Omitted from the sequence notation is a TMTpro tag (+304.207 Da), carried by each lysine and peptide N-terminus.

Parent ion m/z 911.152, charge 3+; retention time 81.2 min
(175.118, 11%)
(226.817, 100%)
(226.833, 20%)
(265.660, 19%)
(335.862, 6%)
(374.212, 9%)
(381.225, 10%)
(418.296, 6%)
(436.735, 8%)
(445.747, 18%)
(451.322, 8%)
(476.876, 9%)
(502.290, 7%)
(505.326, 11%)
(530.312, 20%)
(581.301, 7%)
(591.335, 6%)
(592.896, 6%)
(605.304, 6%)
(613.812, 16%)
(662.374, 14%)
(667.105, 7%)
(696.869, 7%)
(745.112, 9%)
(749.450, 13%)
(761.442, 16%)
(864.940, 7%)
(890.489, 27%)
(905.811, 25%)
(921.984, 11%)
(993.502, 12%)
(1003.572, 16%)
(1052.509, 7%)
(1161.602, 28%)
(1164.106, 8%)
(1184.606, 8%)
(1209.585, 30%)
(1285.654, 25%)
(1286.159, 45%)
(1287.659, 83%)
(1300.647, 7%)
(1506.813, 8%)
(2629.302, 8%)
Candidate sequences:
* TGQAVELFNQLPQELNDAQRR (strong)
Modifications: only the fixed ones
Monoisotopic mass: 2730.4374 Da
Matched intensity: 27%
Cleavages seen: 9 of 20
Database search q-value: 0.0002
Residues the ladder does not order: T1-Q3, F8-L11, P12-E14, L15-D17, A18-R20
Assigned peaks:
(175.118, 11%) "y1"
(226.817, 100%) "unassigned"
(226.833, 20%) "unassigned"
(265.660, 19%) "y4^2"
(335.862, 6%) "unassigned"
(374.212, 9%) "unassigned"
(381.225, 10%) "unassigned"
(418.296, 6%) "unassigned"
(436.735, 8%) "y7^2"
(445.747, 18%) "unassigned"
(451.322, 8%) "unassigned"
(476.876, 9%) "unassigned"
(502.290, 7%) "unassigned"
(505.326, 11%) "unassigned"
(530.312, 20%) "y4"
(581.301, 7%) "unassigned"
(591.335, 6%) "b3"
(592.896, 6%) "unassigned"
(605.304, 6%) "y10-NH3^2"
(613.812, 16%) "y10^2"
(662.374, 14%) "b4"
(667.105, 7%) "unassigned"
(696.869, 7%) "unassigned"
(745.112, 9%) "unassigned"
(749.450, 13%) "unassigned"
(761.442, 16%) "b5"
(864.940, 7%) "y14^2"
(890.489, 27%) "b6"
(905.811, 25%) "unassigned"
(921.984, 11%) "unassigned"
(993.502, 12%) "unassigned"
(1003.572, 16%) "b7"
(1052.509, 7%) "unassigned"
(1161.602, 28%) "unassigned"
(1164.106, 8%) "unassigned"
(1184.606, 8%) "unassigned"
(1209.585, 30%) "y10-NH3"
(1285.654, 25%) "unassigned"
(1286.159, 45%) "unassigned"
(1287.659, 83%) "unassigned"
(1300.647, 7%) "unassigned"
(1506.813, 8%) "unassigned"
(2629.302, 8%) "unassigned"

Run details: Proteolytic enzyme: trypsin. MS instrument: Orbitrap Fusion Lumos.